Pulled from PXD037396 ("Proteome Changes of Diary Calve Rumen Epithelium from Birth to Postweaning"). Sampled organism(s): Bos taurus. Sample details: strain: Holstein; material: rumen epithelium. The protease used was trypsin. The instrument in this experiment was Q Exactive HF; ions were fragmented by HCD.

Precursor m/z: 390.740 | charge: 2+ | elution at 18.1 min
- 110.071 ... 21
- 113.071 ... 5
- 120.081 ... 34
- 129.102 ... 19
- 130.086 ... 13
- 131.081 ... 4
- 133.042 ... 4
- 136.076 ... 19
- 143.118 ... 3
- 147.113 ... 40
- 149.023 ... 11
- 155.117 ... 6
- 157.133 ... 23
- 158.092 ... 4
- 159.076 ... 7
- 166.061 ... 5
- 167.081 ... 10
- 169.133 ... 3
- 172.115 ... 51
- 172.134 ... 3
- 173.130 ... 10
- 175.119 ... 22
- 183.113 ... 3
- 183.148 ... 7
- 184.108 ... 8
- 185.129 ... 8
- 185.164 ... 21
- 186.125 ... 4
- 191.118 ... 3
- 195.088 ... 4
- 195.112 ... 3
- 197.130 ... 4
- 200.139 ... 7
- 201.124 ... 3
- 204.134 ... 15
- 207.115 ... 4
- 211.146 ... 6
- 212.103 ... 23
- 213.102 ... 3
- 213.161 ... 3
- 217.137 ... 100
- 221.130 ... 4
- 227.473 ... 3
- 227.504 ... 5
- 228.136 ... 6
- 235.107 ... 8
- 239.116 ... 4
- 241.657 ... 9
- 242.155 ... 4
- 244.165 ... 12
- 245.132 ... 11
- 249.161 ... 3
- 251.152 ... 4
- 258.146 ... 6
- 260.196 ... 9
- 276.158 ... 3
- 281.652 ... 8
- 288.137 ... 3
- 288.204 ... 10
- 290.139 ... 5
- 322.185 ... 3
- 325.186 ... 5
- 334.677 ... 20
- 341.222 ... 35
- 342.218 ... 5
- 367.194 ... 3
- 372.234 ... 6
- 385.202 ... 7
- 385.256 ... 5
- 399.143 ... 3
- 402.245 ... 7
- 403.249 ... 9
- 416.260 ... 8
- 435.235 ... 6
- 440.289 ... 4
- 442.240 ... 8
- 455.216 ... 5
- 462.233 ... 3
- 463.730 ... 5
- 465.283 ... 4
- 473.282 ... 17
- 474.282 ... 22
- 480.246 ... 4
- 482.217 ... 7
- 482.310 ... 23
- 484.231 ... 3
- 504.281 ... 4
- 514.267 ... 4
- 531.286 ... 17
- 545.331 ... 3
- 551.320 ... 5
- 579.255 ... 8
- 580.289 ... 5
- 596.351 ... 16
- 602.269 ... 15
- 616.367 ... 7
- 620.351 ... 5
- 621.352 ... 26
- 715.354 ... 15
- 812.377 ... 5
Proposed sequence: ALNPPIR 90%
PTMs: none
Chemical formula: C35H61N11O9
Calculated monoisotopic mass: 779.4654 Da
Share of listed intensity explained: 12%
From protein: LIM domain and actin binding 1 (LIMA1, A0A3Q1MSV9)
Taxon: Bos taurus
Measured neutral mass: 779.465 Da
Order taken from the database: A1-L2
Peaks accounted for:
a2: 157.133
y1-NH3: 158.092
y1: 175.119
b2: 185.129
y4^2+: 241.657
y2: 288.204
y3: 385.256
y4-NH3: 465.283
y4: 482.310
y5: 596.351